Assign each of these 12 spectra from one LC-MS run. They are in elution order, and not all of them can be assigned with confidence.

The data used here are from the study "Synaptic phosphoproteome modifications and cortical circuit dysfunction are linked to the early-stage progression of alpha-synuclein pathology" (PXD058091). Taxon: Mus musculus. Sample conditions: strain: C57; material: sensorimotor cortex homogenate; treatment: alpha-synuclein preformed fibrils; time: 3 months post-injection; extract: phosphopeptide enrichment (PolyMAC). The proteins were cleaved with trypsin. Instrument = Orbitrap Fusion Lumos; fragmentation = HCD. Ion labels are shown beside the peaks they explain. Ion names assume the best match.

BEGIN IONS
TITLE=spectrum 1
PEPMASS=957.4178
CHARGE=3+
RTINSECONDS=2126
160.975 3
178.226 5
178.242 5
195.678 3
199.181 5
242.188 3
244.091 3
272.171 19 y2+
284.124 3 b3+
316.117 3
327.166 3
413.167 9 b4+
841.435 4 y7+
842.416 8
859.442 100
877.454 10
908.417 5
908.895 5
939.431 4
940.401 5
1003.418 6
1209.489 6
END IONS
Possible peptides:
#1 DAPEM(ox)AAQSPC(cam)SVPSQGSN(deam)PSFFSTPR selected as M+1 (outside chance, 15%)
#2 DAPEM(ox)AAQ(deam)SPC(cam)SVPSQGSNPSFFSTPR selected as M+1 (outside chance, 15%)
#3 DAPEM(ox)AAQSPC(cam)SVPSQ(deam)GSNPSFFSTPR selected as M+1 (outside chance, 10%)
#4 DAPEM(ox)AAQSPC(cam)SVPSQGSNPSFFSTPR selected as M+2 (outside chance, 5%)
Either deamidation, or the instrument picked a heavier isotope.

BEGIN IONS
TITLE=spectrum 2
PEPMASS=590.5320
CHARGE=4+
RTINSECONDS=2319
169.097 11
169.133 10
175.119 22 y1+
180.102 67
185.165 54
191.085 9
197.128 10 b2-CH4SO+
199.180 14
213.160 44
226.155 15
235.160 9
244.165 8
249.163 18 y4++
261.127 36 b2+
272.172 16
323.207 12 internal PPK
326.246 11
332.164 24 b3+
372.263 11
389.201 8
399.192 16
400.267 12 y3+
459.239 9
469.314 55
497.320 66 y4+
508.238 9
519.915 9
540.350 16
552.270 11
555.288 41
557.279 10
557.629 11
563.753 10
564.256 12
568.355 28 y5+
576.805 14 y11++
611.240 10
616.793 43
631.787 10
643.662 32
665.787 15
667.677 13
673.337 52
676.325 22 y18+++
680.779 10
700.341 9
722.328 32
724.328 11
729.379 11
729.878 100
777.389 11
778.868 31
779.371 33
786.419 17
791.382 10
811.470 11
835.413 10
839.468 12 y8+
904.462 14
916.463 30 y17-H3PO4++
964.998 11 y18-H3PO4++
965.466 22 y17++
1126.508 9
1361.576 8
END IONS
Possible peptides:
#1 IM(ox)APPERDLS(ph)PSEGDVAPPKR selected as M+1 (probable, 85%)
Calculated monoisotopic mass: 2357.1087 Da

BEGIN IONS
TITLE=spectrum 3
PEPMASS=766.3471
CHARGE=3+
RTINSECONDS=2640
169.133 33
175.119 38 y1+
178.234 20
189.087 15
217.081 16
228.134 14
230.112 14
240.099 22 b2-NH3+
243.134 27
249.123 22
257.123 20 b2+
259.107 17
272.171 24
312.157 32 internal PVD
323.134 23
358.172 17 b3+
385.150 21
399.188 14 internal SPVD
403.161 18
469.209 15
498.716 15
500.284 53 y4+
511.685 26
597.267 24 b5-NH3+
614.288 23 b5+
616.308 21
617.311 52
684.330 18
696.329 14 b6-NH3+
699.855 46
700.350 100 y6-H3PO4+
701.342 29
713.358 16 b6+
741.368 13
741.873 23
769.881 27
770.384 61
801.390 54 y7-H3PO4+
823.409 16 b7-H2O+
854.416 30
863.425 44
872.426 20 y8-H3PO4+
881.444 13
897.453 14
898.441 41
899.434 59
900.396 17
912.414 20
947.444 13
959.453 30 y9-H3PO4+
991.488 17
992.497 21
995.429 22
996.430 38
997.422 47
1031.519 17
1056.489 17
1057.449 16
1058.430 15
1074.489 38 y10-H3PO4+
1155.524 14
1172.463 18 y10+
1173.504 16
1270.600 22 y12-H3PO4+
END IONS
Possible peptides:
#1 QQTQQVQSPVDSATMS(ph)PVER selected as M+1 (secure, 98%)
Calculated monoisotopic mass: 2295.0202 Da

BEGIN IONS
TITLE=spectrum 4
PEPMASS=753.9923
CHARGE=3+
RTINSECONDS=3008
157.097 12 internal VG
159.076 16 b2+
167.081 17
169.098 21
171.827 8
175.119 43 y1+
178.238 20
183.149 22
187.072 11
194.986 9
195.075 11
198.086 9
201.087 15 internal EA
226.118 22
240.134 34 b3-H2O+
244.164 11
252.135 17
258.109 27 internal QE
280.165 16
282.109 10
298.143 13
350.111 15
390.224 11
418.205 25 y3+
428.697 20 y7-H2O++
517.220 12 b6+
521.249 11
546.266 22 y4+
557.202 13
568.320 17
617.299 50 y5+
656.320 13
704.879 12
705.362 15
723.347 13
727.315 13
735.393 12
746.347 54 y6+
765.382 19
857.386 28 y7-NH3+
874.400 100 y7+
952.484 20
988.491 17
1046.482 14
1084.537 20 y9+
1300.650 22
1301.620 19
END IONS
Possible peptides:
#1 ASVGDSSQEFS(ph)PIQEAQQDR selected as M+1 (probable, 90%)
#2 ASVGDSS(ph)QEFSPIQEAQQDR selected as M+1 (outside chance, 5%)
These differ only in where the modification sits.
Calculated monoisotopic mass: 2257.9488 Da

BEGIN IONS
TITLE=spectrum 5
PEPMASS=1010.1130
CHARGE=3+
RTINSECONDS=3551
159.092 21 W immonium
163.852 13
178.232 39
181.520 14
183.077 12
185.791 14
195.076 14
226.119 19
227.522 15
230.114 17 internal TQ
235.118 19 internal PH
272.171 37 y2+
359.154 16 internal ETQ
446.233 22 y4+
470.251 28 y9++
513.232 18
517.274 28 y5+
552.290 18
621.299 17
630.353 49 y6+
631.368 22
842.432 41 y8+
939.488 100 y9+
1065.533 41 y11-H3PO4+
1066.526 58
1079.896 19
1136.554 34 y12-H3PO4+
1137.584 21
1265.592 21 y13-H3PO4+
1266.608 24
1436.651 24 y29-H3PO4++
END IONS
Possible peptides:
#1 GSWPHPTGLDGGSGETQEAGS(ph)PPDLASSPR selected as M+1 (probable, 90%)
Calculated monoisotopic mass: 3026.3043 Da

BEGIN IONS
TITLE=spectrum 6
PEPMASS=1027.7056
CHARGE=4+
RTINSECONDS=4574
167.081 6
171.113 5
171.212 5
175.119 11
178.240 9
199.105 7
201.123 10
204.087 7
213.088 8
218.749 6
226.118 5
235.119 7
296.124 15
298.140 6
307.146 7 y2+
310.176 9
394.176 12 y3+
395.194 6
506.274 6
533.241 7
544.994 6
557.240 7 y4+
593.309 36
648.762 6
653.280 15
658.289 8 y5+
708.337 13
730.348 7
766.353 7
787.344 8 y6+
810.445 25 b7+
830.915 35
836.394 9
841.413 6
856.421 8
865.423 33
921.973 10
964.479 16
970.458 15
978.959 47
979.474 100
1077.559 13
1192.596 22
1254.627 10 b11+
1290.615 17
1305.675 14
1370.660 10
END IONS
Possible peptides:
#1 IRQPSIDLTDDDQTSSVPHSAISDIMS(ph)SDQETYSC(cam)K selected as M+1 (outside chance, 20%)
#2 IRQPSIDLTDDDQTSSVPHSAISDIMSS(ph)DQETYSC(cam)K selected as M+1 (outside chance, 20%)
#3 IRQPSIDLTDDDQTSSVPHSAIS(ph)DIMSSDQETYSC(cam)K selected as M+1 (outside chance, 5%)
These differ only in where the modification sits.

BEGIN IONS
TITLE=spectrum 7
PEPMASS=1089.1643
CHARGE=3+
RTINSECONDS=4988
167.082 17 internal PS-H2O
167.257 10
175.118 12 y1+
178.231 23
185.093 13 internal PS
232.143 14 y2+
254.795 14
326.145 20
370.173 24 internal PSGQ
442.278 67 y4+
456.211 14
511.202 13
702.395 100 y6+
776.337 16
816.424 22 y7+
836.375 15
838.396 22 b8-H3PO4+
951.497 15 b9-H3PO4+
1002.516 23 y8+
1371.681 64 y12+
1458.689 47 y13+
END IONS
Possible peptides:
#1 T(ph)PSQQSNILDNGQEDVSPSGQWNPYPLGR selected as M+1 (uncertain, 45%)
#2 TPS(ph)QQSNILDNGQEDVSPSGQWNPYPLGR selected as M+1 (outside chance, 15%)
#3 TPSQQS(ph)NILDNGQEDVSPSGQWNPYPLGR selected as M+1 (outside chance, 15%)
#4 T(ph)PSQQSNILDN(deam)GQEDVSPSGQWNPYPLGR (outside chance, 10%)

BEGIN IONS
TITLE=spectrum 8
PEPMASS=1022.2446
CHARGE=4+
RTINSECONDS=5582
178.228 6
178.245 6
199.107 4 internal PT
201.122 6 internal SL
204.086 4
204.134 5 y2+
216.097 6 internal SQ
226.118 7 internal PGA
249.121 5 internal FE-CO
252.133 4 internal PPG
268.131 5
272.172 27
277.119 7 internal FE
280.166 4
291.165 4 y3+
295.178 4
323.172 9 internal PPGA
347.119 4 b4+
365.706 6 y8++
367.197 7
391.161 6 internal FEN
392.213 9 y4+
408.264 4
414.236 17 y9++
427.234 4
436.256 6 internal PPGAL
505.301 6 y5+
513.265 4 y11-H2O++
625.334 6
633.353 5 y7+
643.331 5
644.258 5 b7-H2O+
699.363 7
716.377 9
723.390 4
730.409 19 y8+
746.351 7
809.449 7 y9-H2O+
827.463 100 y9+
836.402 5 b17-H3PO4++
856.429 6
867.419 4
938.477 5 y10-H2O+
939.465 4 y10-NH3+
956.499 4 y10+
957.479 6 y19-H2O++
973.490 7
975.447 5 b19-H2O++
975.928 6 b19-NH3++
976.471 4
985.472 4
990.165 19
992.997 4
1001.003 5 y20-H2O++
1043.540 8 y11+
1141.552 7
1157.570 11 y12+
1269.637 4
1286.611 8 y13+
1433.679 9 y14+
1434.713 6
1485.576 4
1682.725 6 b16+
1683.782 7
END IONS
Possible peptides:
#1 GSSDSLDSLS(ph)PRTEAVSPTVSQLSAVFENSEPPGALTSGK selected as M+1 (outside chance, 35%)
#2 GSSDS(ph)LDSLSPRTEAVSPTVSQLSAVFENSEPPGALTSGK selected as M+1 (outside chance, 15%)
#3 GSSDSLDS(ph)LSPRTEAVSPTVSQLSAVFENSEPPGALTSGK selected as M+1 (outside chance, 10%)
#4 GSSDSLDSLSPRTEAVS(ph)PTVSQLSAVFENSEPPGALTSGK selected as M+1 (outside chance, 5%)
These differ only in where the modification sits.

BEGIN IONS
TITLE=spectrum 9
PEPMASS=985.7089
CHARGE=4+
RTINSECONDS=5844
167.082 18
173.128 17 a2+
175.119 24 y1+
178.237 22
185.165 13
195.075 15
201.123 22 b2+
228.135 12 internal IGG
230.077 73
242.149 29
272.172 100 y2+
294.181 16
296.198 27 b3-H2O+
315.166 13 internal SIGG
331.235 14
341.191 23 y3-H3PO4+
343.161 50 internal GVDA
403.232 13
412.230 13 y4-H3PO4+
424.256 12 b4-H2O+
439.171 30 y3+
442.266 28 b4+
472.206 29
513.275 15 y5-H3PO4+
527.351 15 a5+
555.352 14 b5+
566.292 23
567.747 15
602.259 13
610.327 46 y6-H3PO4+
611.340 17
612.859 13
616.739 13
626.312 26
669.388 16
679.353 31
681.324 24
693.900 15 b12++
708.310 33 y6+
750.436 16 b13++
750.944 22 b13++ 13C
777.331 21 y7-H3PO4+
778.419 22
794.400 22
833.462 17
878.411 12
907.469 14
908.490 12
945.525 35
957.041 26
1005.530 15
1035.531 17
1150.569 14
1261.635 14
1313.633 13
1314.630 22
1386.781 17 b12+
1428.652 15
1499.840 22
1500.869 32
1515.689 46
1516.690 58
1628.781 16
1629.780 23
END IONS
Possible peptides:
#1 LSLQLPILHHAYLPSIGGVDASC(cam)VS(ph)PC(cam)VS(ph)PTAS(ph)PR (favoured, 65%)
#2 LSLQLPILHHAYLPSIGGVDAS(ph)C(cam)VSPC(cam)VS(ph)PTAS(ph)PR (outside chance, 10%)
#3 LSLQLPILHHAYLPS(ph)IGGVDASC(cam)VSPC(cam)VS(ph)PTAS(ph)PR (outside chance, 10%)
These differ only in where the modification sits.

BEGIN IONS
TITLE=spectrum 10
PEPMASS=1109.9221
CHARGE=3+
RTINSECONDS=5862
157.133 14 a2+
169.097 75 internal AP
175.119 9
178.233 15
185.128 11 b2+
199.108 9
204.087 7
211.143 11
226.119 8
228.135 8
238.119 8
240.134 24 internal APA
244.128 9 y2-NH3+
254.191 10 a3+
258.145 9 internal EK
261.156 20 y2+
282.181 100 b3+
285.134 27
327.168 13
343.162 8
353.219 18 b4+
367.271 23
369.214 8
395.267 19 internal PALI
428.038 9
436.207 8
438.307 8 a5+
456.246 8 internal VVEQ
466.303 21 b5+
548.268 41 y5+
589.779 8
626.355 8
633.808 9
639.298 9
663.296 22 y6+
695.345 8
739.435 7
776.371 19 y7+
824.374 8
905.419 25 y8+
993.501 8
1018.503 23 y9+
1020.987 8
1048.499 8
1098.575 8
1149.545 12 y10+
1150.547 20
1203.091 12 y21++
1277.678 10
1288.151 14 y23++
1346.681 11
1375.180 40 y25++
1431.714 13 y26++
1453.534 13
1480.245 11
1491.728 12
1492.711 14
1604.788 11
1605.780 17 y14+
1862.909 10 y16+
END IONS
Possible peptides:
#1 IAPALISSGISVVEQEKLDN(deam)LMLELDGTENK (probable, 85%)
Calculated monoisotopic mass: 3326.7167 Da

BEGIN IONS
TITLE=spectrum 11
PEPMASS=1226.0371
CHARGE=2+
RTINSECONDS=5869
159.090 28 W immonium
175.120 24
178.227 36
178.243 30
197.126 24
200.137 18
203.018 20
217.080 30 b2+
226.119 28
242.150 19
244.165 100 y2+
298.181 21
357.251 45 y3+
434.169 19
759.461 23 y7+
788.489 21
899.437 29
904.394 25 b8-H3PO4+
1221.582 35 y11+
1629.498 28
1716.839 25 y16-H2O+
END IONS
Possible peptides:
#1 TDFS(ph)WDGIN(deam)LSMEDTTSILPK (favoured, 80%)
#2 TDFS(ph)WDGINLSMEDTTSILPK selected as M+1 (outside chance, 10%)
Either deamidation, or the instrument picked a heavier isotope.

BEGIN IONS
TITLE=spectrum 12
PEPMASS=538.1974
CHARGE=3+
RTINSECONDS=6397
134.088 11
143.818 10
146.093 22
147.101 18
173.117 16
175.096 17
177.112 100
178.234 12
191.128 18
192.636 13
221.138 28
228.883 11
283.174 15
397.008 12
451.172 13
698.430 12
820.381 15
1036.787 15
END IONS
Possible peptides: unassigned